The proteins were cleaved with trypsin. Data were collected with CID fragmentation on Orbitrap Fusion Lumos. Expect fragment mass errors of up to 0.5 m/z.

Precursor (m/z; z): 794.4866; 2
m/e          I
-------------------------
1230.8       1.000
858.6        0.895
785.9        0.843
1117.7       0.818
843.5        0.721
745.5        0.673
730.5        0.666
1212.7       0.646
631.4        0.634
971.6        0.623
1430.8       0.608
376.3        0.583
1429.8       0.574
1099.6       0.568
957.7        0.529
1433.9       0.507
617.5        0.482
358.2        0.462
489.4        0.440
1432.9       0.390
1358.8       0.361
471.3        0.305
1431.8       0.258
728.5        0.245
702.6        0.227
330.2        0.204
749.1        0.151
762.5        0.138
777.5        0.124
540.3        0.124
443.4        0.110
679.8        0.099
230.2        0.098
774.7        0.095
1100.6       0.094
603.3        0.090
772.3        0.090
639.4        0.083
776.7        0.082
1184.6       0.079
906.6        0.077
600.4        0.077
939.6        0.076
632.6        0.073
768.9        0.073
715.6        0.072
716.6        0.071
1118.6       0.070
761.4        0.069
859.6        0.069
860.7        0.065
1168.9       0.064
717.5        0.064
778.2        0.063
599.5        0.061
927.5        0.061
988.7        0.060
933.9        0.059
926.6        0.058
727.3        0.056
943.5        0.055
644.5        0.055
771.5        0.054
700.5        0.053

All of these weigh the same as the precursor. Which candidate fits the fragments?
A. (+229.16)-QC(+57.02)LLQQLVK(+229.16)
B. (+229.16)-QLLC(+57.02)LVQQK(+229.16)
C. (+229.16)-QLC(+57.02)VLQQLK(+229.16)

Answer: C

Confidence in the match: 0.99
Peak labels:
  330.2 a1
  358.2 b1
  376.3 y1
  443.4 a2
  471.3 b2
  489.4 y2
  599.5 y3-H2O
  600.4 y3-NH3
  603.3 a3
  617.5 y3
  631.4 b3
  728.5 y4-NH3
  730.5 b4
  745.5 y4
  785.9 parent-H2O++
  843.5 b5
  858.6 y5
  859.6 y5 isotope
  939.6 y6-H2O
  943.5 a6
  957.7 y6
  971.6 b6
  1099.6 b7
  1100.6 b7 isotope
  1117.7 y7
  1118.6 y7 isotope
  1212.7 b8
  1230.8 y8